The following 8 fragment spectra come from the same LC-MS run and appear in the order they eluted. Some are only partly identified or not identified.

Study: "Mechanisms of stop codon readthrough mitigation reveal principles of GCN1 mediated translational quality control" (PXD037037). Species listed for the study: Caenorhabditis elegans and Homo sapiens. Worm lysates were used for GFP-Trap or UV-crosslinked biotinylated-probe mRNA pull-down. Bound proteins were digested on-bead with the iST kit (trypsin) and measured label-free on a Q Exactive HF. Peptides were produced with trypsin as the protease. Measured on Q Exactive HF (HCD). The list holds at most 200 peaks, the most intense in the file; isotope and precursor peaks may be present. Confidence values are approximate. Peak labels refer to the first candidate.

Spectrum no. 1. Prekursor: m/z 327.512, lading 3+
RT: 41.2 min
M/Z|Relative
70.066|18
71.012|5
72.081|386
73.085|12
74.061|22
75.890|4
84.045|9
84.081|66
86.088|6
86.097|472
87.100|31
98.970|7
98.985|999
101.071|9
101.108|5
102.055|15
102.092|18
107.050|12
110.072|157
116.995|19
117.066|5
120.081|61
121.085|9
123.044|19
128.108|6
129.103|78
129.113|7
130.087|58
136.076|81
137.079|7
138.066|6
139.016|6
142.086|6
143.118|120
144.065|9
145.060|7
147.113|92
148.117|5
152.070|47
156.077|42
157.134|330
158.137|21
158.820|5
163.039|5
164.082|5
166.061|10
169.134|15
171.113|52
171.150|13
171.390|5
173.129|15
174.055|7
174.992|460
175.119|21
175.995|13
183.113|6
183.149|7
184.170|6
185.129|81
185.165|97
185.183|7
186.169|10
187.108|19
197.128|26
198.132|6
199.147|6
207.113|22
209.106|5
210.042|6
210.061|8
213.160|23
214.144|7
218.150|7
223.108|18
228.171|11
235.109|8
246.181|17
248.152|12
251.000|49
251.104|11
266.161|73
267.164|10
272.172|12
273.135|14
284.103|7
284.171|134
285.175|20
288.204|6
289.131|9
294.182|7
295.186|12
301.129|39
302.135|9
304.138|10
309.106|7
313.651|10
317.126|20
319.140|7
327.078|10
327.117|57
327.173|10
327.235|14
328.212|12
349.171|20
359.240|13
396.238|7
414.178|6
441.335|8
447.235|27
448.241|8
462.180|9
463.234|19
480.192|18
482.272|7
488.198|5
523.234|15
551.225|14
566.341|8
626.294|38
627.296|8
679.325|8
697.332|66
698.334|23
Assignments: no ion series assigned
Top candidate: no reliable match

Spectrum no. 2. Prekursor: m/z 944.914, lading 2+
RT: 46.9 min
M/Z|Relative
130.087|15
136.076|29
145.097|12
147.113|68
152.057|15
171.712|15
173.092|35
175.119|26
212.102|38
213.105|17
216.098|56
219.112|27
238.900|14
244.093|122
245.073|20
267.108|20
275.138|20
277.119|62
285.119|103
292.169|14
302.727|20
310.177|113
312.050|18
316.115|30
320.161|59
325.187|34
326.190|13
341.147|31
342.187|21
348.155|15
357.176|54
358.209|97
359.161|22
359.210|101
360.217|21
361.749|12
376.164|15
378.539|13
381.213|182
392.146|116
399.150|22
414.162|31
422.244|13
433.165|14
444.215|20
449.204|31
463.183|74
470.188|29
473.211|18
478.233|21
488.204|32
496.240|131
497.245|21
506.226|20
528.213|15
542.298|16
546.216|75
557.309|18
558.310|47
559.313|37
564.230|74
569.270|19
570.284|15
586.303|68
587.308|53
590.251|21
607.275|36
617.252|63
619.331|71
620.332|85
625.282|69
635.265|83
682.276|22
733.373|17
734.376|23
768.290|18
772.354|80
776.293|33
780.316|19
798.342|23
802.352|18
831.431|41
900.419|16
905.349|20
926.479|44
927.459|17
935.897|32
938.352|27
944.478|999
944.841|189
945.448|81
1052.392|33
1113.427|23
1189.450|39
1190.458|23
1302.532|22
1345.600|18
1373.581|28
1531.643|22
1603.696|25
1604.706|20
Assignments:
mz,ion
285.119,y2 +HE
414.162,y3 +E
938.352,y7
1052.392,y8 +N
1189.450,y9 +H
1302.532,y10 +I
1373.581,y11 +A
1531.643,y13 +SA
244.093,b2 +NE
357.176,b3 +L
1345.600,b12
1603.696,b14 +EE
802.352,b14++
267.108,y2-H2O
216.098,a2
935.897,parent-NH3++
1190.458,y9 13C
1604.706,b14 13C
Top candidate: NELSAAIHNHEEEEHE isolated at M+1, secure, 99%
Formula: C77H114N24O32
Backbone bonds with an ion: 10 of 15
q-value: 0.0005
Order not shown by the fragments: N1-E2, S4-A5, H10-E12, H15-E16

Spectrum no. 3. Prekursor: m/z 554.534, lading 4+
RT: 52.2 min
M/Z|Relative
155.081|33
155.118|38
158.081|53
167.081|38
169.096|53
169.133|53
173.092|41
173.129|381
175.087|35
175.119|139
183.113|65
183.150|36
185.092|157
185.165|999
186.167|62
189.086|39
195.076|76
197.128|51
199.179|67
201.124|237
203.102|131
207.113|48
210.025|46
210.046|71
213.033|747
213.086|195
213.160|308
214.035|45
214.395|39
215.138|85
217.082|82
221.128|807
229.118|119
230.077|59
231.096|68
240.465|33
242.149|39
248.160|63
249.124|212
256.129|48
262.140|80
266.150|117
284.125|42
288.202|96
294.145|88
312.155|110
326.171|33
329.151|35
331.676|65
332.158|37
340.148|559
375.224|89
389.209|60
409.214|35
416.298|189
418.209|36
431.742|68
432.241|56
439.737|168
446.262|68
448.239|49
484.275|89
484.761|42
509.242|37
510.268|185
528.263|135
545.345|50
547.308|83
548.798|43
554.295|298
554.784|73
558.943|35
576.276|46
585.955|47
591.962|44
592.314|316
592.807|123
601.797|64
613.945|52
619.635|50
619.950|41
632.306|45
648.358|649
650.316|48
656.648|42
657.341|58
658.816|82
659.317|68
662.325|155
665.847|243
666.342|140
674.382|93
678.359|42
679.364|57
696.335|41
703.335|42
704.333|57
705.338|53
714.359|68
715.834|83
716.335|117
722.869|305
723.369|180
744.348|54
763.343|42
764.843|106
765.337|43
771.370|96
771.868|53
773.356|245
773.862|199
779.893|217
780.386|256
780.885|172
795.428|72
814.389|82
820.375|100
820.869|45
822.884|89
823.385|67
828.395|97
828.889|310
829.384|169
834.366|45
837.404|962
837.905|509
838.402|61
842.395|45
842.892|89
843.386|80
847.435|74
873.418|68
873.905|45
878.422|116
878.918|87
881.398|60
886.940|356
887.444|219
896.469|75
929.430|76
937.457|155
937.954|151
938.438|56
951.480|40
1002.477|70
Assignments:
mz,ion
416.298,y3 +IRK
545.345,y4 +E
674.382,y5 +E
484.275,y7++ +RH
548.798,y8++ +E
592.314,y9++ +S
665.847,y10++ +F
722.869,y11++ +N
779.893,y12++ +N
837.404,y13++ +N[Deamidated]
886.940,y14++ +V
937.457,y15++ +T
213.160,b2 +LV
657.341,b6
771.370,b13++
714.359,y11-NH3++
828.395,y13-H2O++
828.889,y13-NH3++
878.422,y14-NH3++
185.165,a2
186.167,a2 13C
723.369,y11++ 13C
771.868,b13++ 13C
829.384,y13-NH3++ 13C
837.905,y13++ 13C
838.402,y13++ 13C2
878.918,y14-NH3++ 13C
887.444,y14++ 13C
937.954,y15++ 13C
Top candidate: LVETVN[Deamidated]NNFSERHEEIRK, uncertain, 60%; alternatively LVETVNN[Deamidated]NFSERHEEIRK, outside chance, 35%
The doubt is over which residue is modified.

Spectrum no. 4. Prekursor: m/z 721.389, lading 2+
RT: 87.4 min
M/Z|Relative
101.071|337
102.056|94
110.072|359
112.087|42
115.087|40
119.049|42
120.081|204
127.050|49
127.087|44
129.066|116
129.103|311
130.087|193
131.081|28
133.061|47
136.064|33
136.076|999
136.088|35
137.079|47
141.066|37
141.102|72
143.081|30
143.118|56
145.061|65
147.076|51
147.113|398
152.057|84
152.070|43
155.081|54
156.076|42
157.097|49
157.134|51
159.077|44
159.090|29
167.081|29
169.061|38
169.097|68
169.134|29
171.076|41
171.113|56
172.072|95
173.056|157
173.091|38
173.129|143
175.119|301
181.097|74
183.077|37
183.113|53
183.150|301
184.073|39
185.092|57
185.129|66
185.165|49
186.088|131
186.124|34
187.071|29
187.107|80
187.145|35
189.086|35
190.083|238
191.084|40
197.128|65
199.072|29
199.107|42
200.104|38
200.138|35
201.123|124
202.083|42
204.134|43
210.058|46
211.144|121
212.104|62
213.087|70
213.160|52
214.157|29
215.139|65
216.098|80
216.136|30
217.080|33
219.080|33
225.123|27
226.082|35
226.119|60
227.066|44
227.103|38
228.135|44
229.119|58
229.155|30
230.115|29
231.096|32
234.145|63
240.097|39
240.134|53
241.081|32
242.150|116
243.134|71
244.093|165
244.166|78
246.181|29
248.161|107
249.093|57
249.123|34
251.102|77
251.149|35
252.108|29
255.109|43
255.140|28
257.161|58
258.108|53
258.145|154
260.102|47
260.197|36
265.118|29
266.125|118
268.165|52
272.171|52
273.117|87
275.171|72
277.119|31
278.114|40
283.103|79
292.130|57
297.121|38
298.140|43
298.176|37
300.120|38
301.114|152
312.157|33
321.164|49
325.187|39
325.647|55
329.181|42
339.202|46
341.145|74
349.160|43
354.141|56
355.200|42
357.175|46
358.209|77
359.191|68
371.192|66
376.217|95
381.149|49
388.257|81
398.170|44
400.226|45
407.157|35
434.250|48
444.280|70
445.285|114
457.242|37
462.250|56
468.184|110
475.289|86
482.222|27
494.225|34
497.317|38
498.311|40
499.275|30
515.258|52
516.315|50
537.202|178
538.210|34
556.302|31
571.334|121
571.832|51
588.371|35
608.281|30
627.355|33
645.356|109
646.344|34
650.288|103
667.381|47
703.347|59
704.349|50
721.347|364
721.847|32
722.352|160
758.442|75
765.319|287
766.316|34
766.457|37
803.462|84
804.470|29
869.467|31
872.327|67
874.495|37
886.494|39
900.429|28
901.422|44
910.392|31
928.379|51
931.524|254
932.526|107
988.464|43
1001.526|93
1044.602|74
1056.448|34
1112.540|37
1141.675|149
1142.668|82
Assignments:
mz,ion
147.113,y1 +K
248.161,y2 +T
376.217,y3 +Q
475.289,y4 +V
588.371,y5 +L
803.462,y7 +SQ
874.495,y8 +A
931.524,y9 +G
1044.602,y10 +L
571.334,y11++ +P
173.056,b2 +N[Deamidated]G
301.114,b3 +Q
398.170,b4 +P
129.103,y1-H2O
130.087,y1-NH3
358.209,y3-H2O
359.191,y3-NH3
283.103,b3-H2O
494.225,b5-NH3
145.061,a2
273.117,a3
216.098,internal GAS
242.150,internal LGA
268.165,internal PLG
329.181,internal SQL
339.202,internal QPL
101.071,immonium Q
571.832,y11++ 13C
804.470,y7 13C
932.526,y9 13C
Top candidate: N[Deamidated]GQPLGASQLVQTK, probable, 95%
Formula: C61H104N18O22
Backbone bonds with an ion: 11 of 13
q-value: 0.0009
Order not shown by the fragments: N1-G2, S8-Q9

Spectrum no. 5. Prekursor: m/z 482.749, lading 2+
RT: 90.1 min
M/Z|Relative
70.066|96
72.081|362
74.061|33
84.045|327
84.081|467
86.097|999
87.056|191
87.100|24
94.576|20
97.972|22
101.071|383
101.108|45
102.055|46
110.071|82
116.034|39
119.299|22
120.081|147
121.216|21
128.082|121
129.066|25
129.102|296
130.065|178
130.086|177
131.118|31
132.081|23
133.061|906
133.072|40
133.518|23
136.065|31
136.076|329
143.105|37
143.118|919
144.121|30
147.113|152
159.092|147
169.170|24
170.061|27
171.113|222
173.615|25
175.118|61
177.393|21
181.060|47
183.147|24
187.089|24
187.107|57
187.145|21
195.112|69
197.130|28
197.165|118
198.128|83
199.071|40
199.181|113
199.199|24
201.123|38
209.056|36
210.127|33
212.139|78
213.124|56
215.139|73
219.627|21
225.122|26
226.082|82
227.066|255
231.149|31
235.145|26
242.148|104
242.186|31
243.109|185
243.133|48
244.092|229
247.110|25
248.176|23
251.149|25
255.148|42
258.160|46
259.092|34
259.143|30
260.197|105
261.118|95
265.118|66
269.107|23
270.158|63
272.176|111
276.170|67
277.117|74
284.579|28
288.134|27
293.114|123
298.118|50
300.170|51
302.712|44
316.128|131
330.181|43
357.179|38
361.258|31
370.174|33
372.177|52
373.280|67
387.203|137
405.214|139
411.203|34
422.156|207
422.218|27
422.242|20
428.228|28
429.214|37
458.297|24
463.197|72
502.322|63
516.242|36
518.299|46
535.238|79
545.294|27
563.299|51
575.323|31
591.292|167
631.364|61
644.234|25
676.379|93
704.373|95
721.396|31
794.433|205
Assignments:
mz,ion
133.061,y1 +N
261.118,y2 +Q
276.170,b2 +KF
405.214,b3 +E
591.292,b4 +W
704.373,b5 +L
116.034,y1-NH3
243.109,y2-H2O
244.092,y2-NH3
357.179,y3-NH3
258.160,b2-H2O
259.143,b2-NH3
387.203,b3-H2O
101.108,a1
248.176,a2
563.299,a4
676.379,a5
411.203,internal EWL-H2O
428.228,internal WLQ
429.214,internal EWL
463.197,internal FEW
84.045,immonium E-H2O
84.081,immonium K-NH3
86.097,immonium L/I
87.056,immonium N
101.071,immonium Q
102.055,immonium E
120.081,immonium F
159.092,immonium W
87.100,immonium L/I 13C
Top candidate: KFEWLQN, probable, 95%
Formula: C46H65N11O12
Backbone bonds with an ion: 5 of 6
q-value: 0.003
Specificity: one end was not made by the enzyme
Order not shown by the fragments: K1-F2

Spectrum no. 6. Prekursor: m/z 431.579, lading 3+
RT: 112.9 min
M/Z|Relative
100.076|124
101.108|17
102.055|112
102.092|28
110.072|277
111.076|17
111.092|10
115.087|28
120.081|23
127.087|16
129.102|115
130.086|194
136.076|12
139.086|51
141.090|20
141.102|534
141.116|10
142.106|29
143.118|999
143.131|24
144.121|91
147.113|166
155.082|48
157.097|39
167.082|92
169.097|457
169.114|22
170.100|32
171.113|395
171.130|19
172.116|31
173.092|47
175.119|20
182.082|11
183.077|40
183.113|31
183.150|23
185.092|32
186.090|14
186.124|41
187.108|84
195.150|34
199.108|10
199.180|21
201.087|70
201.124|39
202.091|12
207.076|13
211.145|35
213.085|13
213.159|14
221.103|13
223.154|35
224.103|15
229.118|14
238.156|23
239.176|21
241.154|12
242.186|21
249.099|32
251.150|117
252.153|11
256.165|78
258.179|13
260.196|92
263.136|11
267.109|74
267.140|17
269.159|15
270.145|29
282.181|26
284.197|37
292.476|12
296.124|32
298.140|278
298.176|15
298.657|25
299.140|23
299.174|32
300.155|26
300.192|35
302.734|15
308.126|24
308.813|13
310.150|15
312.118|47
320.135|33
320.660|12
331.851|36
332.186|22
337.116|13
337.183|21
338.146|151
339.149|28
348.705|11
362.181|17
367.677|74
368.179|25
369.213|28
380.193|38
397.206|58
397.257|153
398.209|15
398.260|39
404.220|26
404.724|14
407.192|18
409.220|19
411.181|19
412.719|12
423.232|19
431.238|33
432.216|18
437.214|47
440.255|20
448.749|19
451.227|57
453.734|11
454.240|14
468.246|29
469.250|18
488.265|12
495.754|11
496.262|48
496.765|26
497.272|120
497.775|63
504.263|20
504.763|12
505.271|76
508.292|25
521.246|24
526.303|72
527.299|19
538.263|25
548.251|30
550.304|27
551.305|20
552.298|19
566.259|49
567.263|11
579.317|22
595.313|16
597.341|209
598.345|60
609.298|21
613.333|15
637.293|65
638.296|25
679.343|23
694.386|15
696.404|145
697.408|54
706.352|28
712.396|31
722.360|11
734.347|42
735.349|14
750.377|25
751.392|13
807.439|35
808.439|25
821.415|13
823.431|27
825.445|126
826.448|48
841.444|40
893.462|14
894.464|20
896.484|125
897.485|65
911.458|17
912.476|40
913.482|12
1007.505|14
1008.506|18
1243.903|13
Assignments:
mz,ion
147.113,y1 +K
260.196,y2 +L
397.257,y3 +H
526.303,y4 +E
597.341,y5 +A
299.174,y5++
348.705,y6++ +V
825.445,y7 +E
448.749,y8++ +A
505.271,y9++ +P[Oxidation]
337.183,y9+++
171.113,b2 +GL
284.197,b3 +I
696.404,b7
896.484,b9 +AE
129.102,y1-H2O
130.086,y1-NH3
242.186,y2-H2O
508.292,y4-H2O
807.439,y7-H2O
404.220,y7-H2O++
496.262,y9-H2O++
579.317,b6-H2O
143.118,a2
157.097,internal P[Oxidation]A-CO
173.092,internal AE-CO
183.077,internal AE-H2O
185.092,internal P[Oxidation]A
201.087,internal AE
201.124,internal EV-CO
223.154,internal HL-CO
229.118,internal EV
249.099,internal EH-H2O
251.150,internal HL
267.109,internal EH
298.176,internal IP[Oxidation]A
300.155,internal AEV
320.135,internal AEH-H2O
338.146,internal AEH
362.181,internal EHL-H2O
380.193,internal EHL
437.214,internal VAEH
101.108,immonium K
102.055,immonium E
110.072,immonium H
111.076,immonium H 13C
144.121,a2 13C
172.116,b2 13C
202.091,internal AE 13C
252.153,internal HL 13C
339.149,internal AEH 13C
398.260,y3 13C
404.724,y7-H2O++ 13C
496.765,y9-H2O++ 13C
598.345,y5 13C
697.408,b7 13C
808.439,y7-H2O 13C
826.448,y7 13C
897.485,b9 13C
Top candidate: GLIP[Oxidation]AEVAEHLK, favoured, 70%

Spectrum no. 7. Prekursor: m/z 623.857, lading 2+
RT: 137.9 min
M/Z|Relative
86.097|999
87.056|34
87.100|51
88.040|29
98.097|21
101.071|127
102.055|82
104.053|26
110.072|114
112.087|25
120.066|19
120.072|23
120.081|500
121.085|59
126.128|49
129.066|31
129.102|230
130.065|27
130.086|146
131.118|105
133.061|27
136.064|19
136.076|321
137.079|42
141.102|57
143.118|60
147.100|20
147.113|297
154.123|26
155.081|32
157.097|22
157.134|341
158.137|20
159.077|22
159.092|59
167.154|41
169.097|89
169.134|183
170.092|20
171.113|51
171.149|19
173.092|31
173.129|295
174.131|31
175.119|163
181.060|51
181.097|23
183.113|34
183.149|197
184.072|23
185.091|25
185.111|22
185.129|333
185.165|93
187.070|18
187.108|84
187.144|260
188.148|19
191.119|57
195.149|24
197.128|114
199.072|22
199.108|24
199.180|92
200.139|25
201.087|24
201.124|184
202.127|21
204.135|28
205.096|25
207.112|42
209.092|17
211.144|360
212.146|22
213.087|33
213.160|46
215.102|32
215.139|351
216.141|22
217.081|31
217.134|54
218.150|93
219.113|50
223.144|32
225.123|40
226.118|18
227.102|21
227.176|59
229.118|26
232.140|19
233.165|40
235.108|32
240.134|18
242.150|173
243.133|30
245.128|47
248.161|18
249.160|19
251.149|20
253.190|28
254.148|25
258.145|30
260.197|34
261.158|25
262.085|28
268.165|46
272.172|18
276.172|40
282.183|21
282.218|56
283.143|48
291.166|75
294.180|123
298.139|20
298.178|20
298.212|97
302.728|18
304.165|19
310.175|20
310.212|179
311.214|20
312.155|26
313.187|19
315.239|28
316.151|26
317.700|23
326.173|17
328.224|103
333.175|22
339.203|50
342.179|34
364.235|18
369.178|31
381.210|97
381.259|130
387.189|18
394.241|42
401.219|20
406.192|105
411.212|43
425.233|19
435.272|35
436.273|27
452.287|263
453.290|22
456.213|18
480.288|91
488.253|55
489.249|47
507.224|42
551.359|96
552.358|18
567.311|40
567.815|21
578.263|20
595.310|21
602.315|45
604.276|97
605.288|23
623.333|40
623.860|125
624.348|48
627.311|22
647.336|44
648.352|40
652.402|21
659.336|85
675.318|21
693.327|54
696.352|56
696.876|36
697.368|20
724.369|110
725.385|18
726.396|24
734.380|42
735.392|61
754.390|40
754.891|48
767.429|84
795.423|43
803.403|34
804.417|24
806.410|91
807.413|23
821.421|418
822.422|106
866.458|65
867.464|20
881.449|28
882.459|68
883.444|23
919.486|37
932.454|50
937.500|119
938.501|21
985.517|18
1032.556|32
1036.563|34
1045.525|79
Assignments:
mz,ion
147.113,y1 +K
204.135,y2 +G
291.166,y3 +S
406.192,y4 +N[Deamidated]
602.315,y6 +PV
659.336,y7 +G
806.410,y8 +F
919.486,y9 +L
215.139,b2 +TL
328.224,b3 +L
129.102,y1-H2O
130.086,y1-NH3
187.108,y2-NH3
197.128,b2-H2O
310.212,b3-H2O
187.144,a2
623.860,parent++
254.148,internal GPV
312.155,internal PVN[Deamidated]
369.178,internal GPVN[Deamidated]
401.219,internal FGPV
86.097,immonium L/I
120.081,immonium F
87.100,immonium L/I 13C
121.085,immonium F 13C
188.148,a2 13C
216.141,b2 13C
311.214,b3-H2O 13C
807.413,y8 13C
Top candidate: TLLLFGPVN[Deamidated]SGK, secure, 98%
Formula: C58H95N13O17
Backbone bonds with an ion: 9 of 11
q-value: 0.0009
Order not shown by the fragments: T1-L2, P7-V8

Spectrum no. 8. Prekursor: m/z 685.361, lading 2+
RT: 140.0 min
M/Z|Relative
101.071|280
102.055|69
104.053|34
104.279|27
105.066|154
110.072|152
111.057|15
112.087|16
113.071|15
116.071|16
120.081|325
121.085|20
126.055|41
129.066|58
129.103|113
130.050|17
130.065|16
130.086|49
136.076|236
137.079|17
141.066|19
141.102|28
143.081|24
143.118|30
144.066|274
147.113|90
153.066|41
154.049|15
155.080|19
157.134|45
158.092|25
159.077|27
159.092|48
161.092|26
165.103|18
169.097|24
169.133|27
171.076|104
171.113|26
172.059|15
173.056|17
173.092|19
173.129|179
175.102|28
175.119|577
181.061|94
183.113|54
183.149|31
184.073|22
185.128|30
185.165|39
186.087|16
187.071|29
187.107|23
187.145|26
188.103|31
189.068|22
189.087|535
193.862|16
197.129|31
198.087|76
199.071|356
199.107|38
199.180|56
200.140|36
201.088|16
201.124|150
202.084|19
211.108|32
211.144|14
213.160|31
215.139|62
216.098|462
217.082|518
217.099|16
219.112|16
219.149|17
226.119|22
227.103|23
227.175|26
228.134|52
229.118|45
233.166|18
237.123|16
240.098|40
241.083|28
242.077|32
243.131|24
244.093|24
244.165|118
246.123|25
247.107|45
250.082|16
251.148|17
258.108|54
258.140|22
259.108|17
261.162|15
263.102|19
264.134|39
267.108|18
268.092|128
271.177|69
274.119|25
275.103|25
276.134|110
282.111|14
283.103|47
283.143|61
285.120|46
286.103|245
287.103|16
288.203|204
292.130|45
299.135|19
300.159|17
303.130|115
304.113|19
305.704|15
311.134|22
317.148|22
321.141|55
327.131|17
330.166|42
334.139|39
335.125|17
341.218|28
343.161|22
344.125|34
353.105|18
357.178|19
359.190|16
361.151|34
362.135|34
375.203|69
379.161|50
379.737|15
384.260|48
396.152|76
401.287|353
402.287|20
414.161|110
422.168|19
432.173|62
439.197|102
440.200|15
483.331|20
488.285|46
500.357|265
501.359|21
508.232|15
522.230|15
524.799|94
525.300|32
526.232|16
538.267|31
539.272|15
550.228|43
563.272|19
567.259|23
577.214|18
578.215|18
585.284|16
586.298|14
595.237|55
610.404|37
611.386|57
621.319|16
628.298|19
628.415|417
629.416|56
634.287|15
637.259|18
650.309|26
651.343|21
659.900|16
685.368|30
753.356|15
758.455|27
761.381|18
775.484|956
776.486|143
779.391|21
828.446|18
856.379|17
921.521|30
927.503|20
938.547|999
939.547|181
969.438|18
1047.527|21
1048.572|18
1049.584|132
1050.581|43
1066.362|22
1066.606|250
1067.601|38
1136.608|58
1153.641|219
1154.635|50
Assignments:
mz,ion
175.119,y1 +R
288.203,y2 +I
401.287,y3 +L
500.357,y4 +V
628.415,y5 +Q
775.484,y6 +F
938.547,y7 +Y
1066.606,y8 +Q
1153.641,y9 +S
217.082,b2 +DT
304.113,b3 +S
432.173,b4 +Q
595.237,b5 +Y
969.438,b8 +FQV
158.092,y1-NH3
271.177,y2-NH3
384.260,y3-NH3
483.331,y4-NH3
611.386,y5-NH3
758.455,y6-NH3
921.521,y7-NH3
1049.584,y8-NH3
1136.608,y9-NH3
199.071,b2-H2O
286.103,b3-H2O
414.161,b4-H2O
189.087,a2
185.165,internal VL-CO
188.103,internal SQ-CO
198.087,internal SQ-H2O
199.180,internal LI-CO
200.140,internal QV-CO
213.160,internal VL
216.098,internal SQ
227.175,internal LI
228.134,internal QV
264.134,internal QY-CO
276.134,internal FQ
292.130,internal QY
299.135,internal TSQ-H2O
317.148,internal TSQ
341.218,internal QVL
361.151,internal SQY-H2O
375.203,internal FQV
379.161,internal SQY
439.197,internal QYF
488.285,internal FQVL
526.232,internal SQYF
538.267,internal YFQV
567.259,internal QYFQ
101.071,immonium Q
112.087,immonium R-NH3
120.081,immonium F
136.076,immonium Y
121.085,immonium F 13C
137.079,immonium Y 13C
217.099,internal SQ 13C
402.287,y3 13C
440.200,internal QYF 13C
501.359,y4 13C
539.272,internal YFQV 13C
629.416,y5 13C
776.486,y6 13C
939.547,y7 13C
1050.581,y8-NH3 13C
1067.601,y8 13C
1154.635,y9 13C
Top candidate: DTSQYFQVLIR, secure, 99%
Formula: C62H96N16O19
Backbone bonds with an ion: 9 of 10
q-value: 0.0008
Specificity: one end was not made by the enzyme
Order not shown by the fragments: D1-T2